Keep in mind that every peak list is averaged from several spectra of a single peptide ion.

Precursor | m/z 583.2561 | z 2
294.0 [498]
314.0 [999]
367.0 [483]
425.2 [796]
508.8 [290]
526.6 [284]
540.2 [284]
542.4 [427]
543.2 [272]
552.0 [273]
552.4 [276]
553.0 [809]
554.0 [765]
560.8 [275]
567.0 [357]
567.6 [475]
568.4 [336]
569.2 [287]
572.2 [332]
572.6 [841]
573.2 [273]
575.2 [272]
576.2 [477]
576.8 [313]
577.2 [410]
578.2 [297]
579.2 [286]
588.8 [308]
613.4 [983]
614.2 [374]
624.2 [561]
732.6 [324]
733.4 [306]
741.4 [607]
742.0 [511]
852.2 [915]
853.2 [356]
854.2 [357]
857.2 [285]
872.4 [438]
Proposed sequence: LLSPMAQMDC(+57.02) (confidence 99%)
PTMs: carbamidomethylation on C10
Molecular formula: C47H80N12O16S3
Theoretical neutral mass: 1164.4977 Da
Residues whose order the peaks leave open: L1-S3, P4-M5, D9-C10
Labelled peaks:
ion	m/z
y2	294.0
b3	314.0
y3	425.2
b5	542.4
y4	553.0
precursor-NH3 2+	575.2
b6	613.4
y5	624.2
b7	741.4
y7	852.2
y7 13C	853.2
b8	872.4

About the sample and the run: The analysed material came from Danio rerio. Fragmentation type: CID. Expect fragment mass errors of up to 0.5 m/z.